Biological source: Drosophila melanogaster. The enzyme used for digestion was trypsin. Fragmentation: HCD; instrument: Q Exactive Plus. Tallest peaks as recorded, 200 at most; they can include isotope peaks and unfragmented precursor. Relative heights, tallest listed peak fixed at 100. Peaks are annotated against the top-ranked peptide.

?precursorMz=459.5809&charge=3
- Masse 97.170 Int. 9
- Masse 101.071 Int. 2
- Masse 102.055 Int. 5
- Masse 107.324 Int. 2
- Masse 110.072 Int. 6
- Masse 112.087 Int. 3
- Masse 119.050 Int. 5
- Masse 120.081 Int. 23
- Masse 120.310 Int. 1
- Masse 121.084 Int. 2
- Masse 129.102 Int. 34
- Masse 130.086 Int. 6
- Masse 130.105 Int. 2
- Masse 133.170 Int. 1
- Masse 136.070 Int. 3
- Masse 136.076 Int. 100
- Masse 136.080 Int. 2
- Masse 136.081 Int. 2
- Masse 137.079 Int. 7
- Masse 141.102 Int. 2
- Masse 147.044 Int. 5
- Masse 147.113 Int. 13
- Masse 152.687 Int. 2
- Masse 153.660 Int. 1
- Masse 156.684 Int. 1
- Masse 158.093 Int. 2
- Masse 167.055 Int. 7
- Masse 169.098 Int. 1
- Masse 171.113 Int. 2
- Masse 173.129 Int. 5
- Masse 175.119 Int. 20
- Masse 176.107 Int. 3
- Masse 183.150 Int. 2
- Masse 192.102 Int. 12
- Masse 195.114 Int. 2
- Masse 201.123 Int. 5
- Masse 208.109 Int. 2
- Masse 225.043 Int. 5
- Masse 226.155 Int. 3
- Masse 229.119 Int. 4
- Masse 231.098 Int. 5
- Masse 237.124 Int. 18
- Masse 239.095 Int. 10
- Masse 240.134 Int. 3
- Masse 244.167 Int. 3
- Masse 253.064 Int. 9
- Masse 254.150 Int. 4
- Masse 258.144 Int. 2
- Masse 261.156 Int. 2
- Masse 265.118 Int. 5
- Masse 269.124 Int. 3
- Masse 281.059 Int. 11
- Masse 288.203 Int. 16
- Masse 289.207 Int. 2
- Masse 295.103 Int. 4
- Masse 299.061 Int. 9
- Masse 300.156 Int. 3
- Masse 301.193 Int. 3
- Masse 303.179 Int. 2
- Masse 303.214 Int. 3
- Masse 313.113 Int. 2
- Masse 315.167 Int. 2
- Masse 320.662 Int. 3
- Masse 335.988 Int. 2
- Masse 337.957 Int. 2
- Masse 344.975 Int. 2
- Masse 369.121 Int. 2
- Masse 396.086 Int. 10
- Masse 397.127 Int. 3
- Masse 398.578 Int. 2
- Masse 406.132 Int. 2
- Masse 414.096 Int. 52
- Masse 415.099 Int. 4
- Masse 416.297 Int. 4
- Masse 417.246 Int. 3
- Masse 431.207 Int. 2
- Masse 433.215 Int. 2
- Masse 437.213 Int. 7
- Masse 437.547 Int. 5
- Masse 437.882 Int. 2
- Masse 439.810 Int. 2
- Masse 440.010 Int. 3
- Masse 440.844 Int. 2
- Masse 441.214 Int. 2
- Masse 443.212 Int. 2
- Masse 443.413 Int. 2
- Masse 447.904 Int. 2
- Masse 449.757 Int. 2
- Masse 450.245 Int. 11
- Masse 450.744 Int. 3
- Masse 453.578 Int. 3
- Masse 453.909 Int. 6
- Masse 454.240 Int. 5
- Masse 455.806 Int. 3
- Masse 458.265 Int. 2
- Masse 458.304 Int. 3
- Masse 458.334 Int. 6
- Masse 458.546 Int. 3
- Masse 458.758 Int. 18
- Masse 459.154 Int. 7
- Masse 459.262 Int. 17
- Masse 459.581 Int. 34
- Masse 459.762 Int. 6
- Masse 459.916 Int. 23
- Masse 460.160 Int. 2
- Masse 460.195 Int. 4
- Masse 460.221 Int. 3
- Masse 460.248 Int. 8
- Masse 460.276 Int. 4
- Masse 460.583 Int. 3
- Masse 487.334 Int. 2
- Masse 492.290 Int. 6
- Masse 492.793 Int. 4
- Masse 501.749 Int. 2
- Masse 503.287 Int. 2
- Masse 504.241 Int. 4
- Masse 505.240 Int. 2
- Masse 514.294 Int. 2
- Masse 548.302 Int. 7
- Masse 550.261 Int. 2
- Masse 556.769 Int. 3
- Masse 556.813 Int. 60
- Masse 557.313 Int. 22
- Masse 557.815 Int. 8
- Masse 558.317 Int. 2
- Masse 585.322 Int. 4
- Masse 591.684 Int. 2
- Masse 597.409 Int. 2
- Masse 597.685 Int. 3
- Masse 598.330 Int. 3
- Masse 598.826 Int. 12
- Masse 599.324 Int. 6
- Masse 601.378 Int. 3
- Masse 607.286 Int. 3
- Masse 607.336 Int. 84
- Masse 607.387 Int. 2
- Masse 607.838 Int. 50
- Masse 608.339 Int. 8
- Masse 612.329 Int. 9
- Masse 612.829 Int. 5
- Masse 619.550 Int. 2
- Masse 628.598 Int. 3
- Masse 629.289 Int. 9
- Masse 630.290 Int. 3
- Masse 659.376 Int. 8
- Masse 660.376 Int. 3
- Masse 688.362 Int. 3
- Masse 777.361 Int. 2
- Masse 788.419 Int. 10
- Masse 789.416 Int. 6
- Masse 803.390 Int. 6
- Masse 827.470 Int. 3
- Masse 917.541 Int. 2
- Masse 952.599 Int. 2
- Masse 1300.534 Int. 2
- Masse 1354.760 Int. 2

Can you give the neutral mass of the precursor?
1375.721 Da, the result of (m/z minus 1.00728) times 3.

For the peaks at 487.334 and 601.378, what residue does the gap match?
Peak-to-peak difference 114.044; matches asparagine (N), residue mass 114.043.

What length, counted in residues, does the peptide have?
Length: 11 residues.

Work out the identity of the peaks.
175.12 = y1 +R, 303.21 = y2 +K, 416.30 = y3 +L, 487.33 = y4 +A, 601.38 = y5 +N, 301.19 = y5^2+, 827.47 = y7 +PE, 492.29 = y8^2+ +R, 556.81 = y9^2+ +Q(deam), 607.34 = y10^2+ +T, 265.12 = b2 +YT, 550.26 = b4 +Q(deam)R, 158.09 = y1-NH3, 548.30 = y9-NH3^2+, 598.33 = y10-H2O^2+, 598.83 = y10-NH3^2+, 237.12 = a2, 453.58 = prec-H2O^3+, 453.91 = prec-NH3^3+, 459.58 = prec^3+, 231.10 = int TQ(deam), 102.06 = imm(E), 112.09 = imm(R-NH3), 136.08 = imm(Y), 137.08 = imm(Y) 13C, 454.24 = prec-NH3^3+ 13C, 459.92 = prec^3+ 13C, 492.79 = y8^2+ 13C, 557.31 = y9^2+ 13C, 557.82 = y9^2+ 13C2, 558.32 = y9^2+ 13C3, 599.32 = y10-NH3^2+ 13C, 607.84 = y10^2+ 13C, 608.34 = y10^2+ 13C2

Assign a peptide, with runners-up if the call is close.
YTQ(deam)RPENALKR
ID confidence: confident, 99%

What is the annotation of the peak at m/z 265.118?
Peak m/z 265.118 -> b2: the first 2 residues (YT), charge 1+.

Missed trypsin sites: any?
1, after K10.

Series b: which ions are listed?
b2 and b4.

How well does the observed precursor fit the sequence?
The calculated m/z equals 459.5809; accordingly, the error equals 0.0 ppm.